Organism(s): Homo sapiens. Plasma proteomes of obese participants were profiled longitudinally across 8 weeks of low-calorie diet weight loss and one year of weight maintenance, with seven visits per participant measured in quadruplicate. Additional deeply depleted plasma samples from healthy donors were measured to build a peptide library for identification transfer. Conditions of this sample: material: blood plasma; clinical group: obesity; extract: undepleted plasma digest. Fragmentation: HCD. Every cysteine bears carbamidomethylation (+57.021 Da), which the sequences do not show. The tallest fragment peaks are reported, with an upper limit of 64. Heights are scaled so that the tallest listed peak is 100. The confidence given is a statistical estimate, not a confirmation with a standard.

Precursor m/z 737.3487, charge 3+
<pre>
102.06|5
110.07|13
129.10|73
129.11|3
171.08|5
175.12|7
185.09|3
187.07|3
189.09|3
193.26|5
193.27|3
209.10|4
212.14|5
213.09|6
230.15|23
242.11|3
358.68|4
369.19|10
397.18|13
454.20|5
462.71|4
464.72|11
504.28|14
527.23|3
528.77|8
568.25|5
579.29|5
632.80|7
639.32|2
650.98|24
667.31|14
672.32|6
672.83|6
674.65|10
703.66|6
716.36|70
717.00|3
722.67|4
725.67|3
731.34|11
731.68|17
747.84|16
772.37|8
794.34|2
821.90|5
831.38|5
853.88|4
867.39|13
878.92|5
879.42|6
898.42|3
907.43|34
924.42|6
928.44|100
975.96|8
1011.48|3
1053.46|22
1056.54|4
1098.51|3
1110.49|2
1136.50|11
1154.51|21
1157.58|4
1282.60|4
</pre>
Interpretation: TSAHGNVAEGETKPDPDVTER
Estimated confidence: 99%
Monoisotopic mass: 2209.0247 Da | Precursor mass error: -0.2 ppm | Matched intensity: 86% | Organism: Homo sapiens | Observed mass: 2209.024 Da | Residues whose order the peaks leave open: A8-E9, P16-D17, V18-E20
What each peak is:
<pre>
102.06|5 = imm(E)
110.07|13 = imm(H)
129.10|73 = ?
129.11|3 = ?
171.08|5 = b2-18
175.12|7 = y1
185.09|3 = int. PD-28
187.07|3 = int. EG
189.09|3 = b2
193.26|5 = ?
193.27|3 = ?
209.10|4 = int. AH
212.14|5 = int. TK-18
213.09|6 = int. PD
230.15|23 = int. TK
242.11|3 = b3-18
358.68|4 = y6^2
369.19|10 = a4
397.18|13 = b4
454.20|5 = b5
462.71|4 = b10^2
464.72|11 = y8^2
504.28|14 = y4
527.23|3 = b11^2
528.77|8 = y9^2
568.25|5 = b6
579.29|5 = y10^2
632.80|7 = b13-18^2
639.32|2 = a7
650.98|24 = y18^3
667.31|14 = b7
672.32|6 = y12^2
672.83|6 = y12^2 iso1
674.65|10 = y19^3
703.66|6 = y20^3
716.36|70 = y6
717.00|3 = ?
722.67|4 = ?
725.67|3 = ?
731.34|11 = precursor-18^3
731.68|17 = precursor-17^3
747.84|16 = b15^2
772.37|8 = y14^2
794.34|2 = ?
821.90|5 = y15^2
831.38|5 = y7
853.88|4 = b17^2
867.39|13 = b9
878.92|5 = y16^2
879.42|6 = y16^2 iso1
898.42|3 = y17-18^2
907.43|34 = y17^2
924.42|6 = b10
928.44|100 = y8
975.96|8 = y18^2
1011.48|3 = y19^2
1053.46|22 = b11
1056.54|4 = y9
1098.51|3 = ?
1110.49|2 = ?
1136.50|11 = b12-18
1154.51|21 = b12
1157.58|4 = y10
1282.60|4 = b13
</pre>